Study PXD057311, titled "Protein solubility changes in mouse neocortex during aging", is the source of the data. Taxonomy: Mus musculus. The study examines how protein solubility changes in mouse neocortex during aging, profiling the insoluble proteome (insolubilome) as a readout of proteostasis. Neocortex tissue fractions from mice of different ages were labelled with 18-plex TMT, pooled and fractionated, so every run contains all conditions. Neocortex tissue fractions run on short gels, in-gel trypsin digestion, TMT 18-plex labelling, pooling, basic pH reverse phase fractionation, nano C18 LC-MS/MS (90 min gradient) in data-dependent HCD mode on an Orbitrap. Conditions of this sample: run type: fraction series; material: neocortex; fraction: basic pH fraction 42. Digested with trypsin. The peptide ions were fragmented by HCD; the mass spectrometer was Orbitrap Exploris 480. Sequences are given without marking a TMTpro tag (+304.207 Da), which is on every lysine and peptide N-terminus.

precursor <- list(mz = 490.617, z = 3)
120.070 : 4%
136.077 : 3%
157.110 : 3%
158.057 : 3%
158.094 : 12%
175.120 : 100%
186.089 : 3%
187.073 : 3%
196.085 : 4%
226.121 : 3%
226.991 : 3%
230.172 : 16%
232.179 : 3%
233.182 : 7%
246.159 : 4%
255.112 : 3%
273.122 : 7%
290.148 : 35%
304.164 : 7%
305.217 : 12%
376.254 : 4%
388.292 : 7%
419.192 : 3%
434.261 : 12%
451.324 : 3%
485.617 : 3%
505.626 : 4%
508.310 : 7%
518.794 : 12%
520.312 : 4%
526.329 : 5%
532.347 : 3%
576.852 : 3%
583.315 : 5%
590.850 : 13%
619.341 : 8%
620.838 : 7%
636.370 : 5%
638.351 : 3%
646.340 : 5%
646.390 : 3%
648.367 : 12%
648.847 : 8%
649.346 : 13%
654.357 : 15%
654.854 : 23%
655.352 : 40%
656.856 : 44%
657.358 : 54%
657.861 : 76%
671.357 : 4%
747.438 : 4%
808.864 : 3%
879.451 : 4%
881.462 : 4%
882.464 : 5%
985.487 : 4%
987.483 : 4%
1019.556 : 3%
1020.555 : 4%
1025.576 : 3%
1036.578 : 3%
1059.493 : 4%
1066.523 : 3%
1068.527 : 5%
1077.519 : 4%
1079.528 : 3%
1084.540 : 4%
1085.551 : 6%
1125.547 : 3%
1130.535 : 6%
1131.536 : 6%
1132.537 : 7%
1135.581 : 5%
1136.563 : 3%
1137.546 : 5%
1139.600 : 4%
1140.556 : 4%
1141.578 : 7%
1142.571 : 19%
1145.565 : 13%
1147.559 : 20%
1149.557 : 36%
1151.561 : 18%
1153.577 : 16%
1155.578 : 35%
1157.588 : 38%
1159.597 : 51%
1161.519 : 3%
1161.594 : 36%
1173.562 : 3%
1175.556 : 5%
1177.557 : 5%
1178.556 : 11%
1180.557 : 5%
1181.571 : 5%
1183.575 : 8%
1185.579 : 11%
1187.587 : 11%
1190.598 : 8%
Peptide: EGQKEDR
Estimated probability: 99%
Elemental formula: C49[13C]14H106N14[15N]4O21 | Calculated mass: 1468.8131 Da | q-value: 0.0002 | Protein match: Inositol 1,4,5-trisphosphate-gated calcium channel ITPR1 (Itpr1, P11881) | Observed mass: 1468.829 Da
Labelled peaks: 157.110 = y1-H2O | 158.094 = y1-NH3 | 175.120 = y1 | 273.122 = y2-NH3 | 290.148 = y2 | 305.217 = intact tag | 419.192 = y3 | 434.261 = b1 | 518.794 = y6²⁺ | 526.329 = b4²⁺ | 590.850 = b5²⁺ | 619.341 = b3 | 648.367 = b6²⁺ | 747.438 = int. GQKE | 1019.556 = y6-NH3 | 1020.555 = y6-NH3 M+1 | 1036.578 = y6